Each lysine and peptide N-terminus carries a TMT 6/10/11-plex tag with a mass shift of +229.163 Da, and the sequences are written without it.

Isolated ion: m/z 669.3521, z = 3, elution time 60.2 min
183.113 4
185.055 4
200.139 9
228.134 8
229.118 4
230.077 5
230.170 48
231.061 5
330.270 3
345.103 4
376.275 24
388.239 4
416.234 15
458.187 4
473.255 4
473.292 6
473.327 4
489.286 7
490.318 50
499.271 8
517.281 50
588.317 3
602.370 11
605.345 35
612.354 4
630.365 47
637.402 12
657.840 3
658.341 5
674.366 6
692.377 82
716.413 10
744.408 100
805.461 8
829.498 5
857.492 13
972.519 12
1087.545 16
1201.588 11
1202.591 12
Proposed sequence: GETLNIDDNLSDNK
Estimated confidence: confident
Modified residues: only the fixed ones
Error: -1.2 ppm
Share of listed intensity explained: 94%
Cleavages seen: 12 of 13
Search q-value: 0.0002
Neutral mass: 2005.034 Da
Peaks accounted for: 200.139 LN-CO internal; 228.134 LN internal; 229.118 ID internal; 230.077 DN internal; 230.170 whole tag; 231.061 DD internal; 345.103 DDN internal; 376.275 y(1); 388.239 a(2); 416.234 b(2); 458.187 NIDD internal; 473.292 y(2)-NH3; 489.286 a(3); 490.318 y(2); 499.271 b(3)-H2O; 517.281 b(3); 588.317 y(3)-NH3; 602.370 a(4); 605.345 y(3); 612.354 b(4)-H2O; 630.365 b(4); 674.366 y(4)-H2O; 692.377 y(4); 716.413 a(5); 744.408 b(5); 805.461 y(5); 829.498 a(6); 857.492 b(6); 972.519 b(7); 1087.545 b(8); 1201.588 b(9); 1202.591 b(9) isotope

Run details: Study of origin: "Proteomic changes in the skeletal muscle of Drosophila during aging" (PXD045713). Sampled organism(s): Drosophila melanogaster. Sample details: run type: fraction series; strain: w1118; material: thorax (skeletal muscle), male; mixed conditions: age 1 week and 8 weeks; fraction: 1. The sample was digested using trypsin. These are HCD spectra acquired on Orbitrap Fusion.